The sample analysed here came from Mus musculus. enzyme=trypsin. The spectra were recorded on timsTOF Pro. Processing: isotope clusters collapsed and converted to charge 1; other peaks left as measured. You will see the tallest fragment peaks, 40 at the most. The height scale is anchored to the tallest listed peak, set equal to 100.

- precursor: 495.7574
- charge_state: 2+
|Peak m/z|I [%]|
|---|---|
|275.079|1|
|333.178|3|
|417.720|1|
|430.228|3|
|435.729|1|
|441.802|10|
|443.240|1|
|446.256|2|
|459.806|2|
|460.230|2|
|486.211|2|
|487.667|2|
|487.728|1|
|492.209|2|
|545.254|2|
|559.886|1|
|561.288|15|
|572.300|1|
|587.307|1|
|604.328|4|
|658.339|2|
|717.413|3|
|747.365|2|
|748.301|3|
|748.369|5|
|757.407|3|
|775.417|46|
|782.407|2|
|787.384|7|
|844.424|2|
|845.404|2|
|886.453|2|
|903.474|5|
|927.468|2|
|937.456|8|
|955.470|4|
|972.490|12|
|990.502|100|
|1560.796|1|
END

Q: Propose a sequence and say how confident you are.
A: {"SQK[hydroxyisobutyryl]DIEGK": "fairly confident, 90%"}

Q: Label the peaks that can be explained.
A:
333.178	y3
446.256	y4
561.288	y5
775.417	y6
903.474	y7
430.228	b3
545.254	b4
658.339	b5
787.384	b6
757.407	y6-H2O
886.453	y7-NH3
443.240	y7-H2O^2
990.502	prec

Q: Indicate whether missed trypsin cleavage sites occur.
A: None were missed.